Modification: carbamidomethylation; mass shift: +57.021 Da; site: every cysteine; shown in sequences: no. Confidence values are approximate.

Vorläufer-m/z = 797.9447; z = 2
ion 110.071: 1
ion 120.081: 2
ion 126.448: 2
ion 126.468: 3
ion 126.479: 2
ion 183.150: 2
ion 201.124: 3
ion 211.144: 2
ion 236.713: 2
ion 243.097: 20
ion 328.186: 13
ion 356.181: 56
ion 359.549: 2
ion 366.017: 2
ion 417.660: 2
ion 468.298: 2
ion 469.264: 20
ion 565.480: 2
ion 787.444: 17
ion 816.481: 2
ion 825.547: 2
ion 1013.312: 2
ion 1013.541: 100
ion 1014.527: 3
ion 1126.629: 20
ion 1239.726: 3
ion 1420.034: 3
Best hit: (ac)-AELLLPEPFASIPR, probability 90%
Precursor error: -1.1 ppm
Share of listed intensity explained: 88%
Bonds covered: 5 of 13
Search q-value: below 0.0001
Source protein: Tryptophan synthase beta chain-like PALP domain-containing protein (SMACR_08345, A0A8S8ZM86)
Position in protein: 2-15
Precursor neutral mass: 1593.875 Da
Annotated peaks: {"Imm-F": 120.081, "int(LP-CO)": 183.150, "int(SI)": 201.124, "int(LP)": 211.144, "b2": 243.097, "a3": 328.186, "b3": 356.181, "b4": 469.264, "y7": 787.444, "y9": 1013.541, "y10": 1126.629}

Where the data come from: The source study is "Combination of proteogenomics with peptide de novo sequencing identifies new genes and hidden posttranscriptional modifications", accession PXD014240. Taxon: Sordaria macrospora. Recorded for this sample: strain: R19027 (wild type); genotype: wild type; genome: PRJNA391581; material: mycelium; time: 7 days; medium: BMM liquid medium; method: trypsin digestion, pH 8. The digest was prepared with trypsin.